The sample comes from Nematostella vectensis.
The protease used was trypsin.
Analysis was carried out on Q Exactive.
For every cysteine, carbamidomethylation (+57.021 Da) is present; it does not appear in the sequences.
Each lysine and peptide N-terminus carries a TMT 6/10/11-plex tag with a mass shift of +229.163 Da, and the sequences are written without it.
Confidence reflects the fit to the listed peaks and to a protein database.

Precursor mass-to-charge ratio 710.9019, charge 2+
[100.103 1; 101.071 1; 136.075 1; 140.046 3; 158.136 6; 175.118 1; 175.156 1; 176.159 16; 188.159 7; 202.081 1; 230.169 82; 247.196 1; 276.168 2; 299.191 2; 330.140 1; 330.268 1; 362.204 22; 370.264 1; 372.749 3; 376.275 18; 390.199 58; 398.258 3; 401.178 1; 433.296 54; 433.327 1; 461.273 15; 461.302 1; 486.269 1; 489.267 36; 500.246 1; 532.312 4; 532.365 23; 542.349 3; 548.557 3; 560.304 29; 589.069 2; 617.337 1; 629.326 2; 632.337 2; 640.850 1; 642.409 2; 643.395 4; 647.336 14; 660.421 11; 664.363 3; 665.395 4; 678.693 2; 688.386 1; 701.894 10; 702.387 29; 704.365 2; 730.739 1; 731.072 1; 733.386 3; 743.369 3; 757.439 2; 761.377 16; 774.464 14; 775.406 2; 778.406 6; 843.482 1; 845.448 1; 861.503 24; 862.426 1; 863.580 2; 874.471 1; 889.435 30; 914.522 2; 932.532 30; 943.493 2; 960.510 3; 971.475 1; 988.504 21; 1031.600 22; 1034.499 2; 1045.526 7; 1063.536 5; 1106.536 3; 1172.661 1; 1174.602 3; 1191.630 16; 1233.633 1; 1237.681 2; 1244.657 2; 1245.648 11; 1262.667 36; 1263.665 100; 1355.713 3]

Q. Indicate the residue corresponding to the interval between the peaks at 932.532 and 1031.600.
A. Observed 99.068, residue mass 99.068, matched to valine (V).

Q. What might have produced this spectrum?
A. {"CVASNQVGK": "99%"}

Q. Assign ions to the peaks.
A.
376.275 y1
433.296 y2
532.365 y3
660.421 y4
774.464 y5
861.503 y6
932.532 y7
1031.600 y8
390.199 b1
489.267 b2
560.304 b3
647.336 b4
761.377 b5
889.435 b6
988.504 b7
1045.526 b8
642.409 y4-H2O
643.395 y4-NH3
757.439 y5-NH3
843.482 y6-H2O
914.522 y7-H2O
629.326 b4-H2O
743.369 b5-H2O
971.475 b7-NH3
362.204 a1
461.273 a2
532.312 a3
733.386 a5
960.510 a7
701.894 prec-H2O++
702.387 prec-NH3++
202.081 internal SN
330.140 internal SNQ
401.178 internal ASNQ
101.071 imm Q
230.169 tag ion

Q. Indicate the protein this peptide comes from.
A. Ig-like domain-containing protein (NEMVEDRAFT_v1g80596, A7RGM0), residues 501 to 509.